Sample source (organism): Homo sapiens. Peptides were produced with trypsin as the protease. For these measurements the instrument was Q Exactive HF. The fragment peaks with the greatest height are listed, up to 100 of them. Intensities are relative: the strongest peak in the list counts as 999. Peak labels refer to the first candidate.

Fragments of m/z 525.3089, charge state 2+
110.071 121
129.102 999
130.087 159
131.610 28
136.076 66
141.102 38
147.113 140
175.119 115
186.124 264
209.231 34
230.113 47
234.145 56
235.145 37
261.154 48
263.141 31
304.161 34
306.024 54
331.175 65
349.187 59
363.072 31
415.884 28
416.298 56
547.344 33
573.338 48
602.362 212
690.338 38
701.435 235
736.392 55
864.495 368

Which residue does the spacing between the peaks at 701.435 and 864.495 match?
For a gap of 163.060, the match is tyrosine (Y), with residue mass 163.063.

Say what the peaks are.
{"147.113": "y1", "416.298": "y3", "602.362": "y5", "701.435": "y6", "864.495": "y7", "186.124": "b2", "349.187": "b3", "129.102": "y1-18", "130.087": "y1-17", "331.175": "b3-18", "235.145": "internal YV-28", "263.141": "internal YV", "136.076": "Imm-Y"}

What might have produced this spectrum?
- GKYVGELRK | 98%

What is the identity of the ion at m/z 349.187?
It is b3 at m/z 349.187: the first 3 residues (GKY), charge 1+.

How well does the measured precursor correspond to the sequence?
The expected m/z is 525.3087, making the error +0.3 ppm.